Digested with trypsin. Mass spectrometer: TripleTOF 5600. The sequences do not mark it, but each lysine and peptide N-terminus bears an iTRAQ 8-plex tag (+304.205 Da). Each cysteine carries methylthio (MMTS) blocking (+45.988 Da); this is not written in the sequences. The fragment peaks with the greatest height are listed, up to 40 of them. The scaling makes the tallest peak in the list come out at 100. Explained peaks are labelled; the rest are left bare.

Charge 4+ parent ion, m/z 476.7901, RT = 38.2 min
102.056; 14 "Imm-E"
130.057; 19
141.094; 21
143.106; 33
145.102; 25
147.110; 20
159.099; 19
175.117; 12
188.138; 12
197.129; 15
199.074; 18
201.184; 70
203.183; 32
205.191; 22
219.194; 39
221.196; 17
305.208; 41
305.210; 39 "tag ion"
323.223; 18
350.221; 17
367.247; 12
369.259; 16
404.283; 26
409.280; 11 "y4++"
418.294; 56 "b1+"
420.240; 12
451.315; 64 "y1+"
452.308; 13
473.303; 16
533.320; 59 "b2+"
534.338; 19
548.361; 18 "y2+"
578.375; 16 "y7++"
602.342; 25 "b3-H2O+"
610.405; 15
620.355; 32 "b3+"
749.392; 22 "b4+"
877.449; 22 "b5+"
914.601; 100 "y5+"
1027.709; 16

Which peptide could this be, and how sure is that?
1) LDSEQLPLRPK (99%)